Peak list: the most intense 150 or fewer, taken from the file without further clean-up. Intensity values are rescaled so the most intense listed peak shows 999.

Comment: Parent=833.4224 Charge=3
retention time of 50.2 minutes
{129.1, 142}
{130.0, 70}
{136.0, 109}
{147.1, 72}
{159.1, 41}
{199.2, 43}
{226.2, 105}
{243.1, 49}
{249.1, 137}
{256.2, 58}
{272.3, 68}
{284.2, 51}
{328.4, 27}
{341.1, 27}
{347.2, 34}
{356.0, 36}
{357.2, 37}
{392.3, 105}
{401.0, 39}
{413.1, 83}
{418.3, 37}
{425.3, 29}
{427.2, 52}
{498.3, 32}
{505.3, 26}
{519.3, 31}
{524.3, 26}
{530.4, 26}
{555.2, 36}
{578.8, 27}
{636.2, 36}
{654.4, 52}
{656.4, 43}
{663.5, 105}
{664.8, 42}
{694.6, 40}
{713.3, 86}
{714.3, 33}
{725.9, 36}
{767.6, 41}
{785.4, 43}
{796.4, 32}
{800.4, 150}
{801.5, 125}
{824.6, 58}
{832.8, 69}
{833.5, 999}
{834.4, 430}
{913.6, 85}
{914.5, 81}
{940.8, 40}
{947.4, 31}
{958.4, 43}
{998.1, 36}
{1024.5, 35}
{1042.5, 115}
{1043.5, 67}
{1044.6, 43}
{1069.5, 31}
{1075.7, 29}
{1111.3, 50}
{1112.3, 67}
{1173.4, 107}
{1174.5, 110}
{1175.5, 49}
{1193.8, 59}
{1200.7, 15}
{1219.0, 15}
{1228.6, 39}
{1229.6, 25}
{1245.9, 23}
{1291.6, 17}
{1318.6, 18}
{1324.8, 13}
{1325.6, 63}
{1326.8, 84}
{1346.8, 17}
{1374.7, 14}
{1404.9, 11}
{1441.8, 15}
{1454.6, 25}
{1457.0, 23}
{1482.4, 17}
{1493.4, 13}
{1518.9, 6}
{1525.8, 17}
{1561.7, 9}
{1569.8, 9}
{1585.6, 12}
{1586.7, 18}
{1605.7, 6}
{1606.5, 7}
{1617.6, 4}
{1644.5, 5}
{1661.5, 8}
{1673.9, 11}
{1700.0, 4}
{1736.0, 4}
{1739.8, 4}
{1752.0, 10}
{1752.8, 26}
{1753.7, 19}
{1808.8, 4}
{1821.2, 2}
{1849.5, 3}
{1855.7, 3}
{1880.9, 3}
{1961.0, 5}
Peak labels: y1-H2O 129.1 | Y immonium 136.0 | y1 147.1 | W immonium 159.1 | a2 249.1 | y7 2+ 357.2 | b3 392.3 | y8 2+ 401.0 | y4 418.3 | b4 505.3 | y5 519.3 | b11 2+ 636.2 | y6 656.4 | y12 2+ 663.5 | b18 3+ 694.6 | y7 713.3 | y7 isotope 714.3 | y8 800.4 | y9 913.6 | y17 2+ 940.8 | y10-H2O 1024.5 | y10 1042.5 | y10 isotope 1043.5 | b19-H2O 2+ 1075.7 | b10 1173.4 | y11 1228.6 | y11 isotope 1229.6 | y12 1325.6 | y13 1454.6 | y14 1525.8 | b13 1585.6 | y16 1752.0
Peptide: IYDLNKPEAEPWEISGHTSAIK - near certain, 99%
Chemical formula: C113H172N28O36 | Precursor error: -1.4 ppm | Cleavages seen: 16 of 21 | Order taken from the database: I1-D3, P7-E8, S19-I21

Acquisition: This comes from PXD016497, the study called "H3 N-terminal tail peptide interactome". This sample is of Xenopus laevis origin. Sample conditions: material: egg extract; extract: biotinylated H3.3 N-terminal tail peptide pull-down, streptavidin beads. The digest was prepared with trypsin. Instrument: Orbitrap Fusion, HCD. Expect fragment mass errors of up to 0.5 m/z.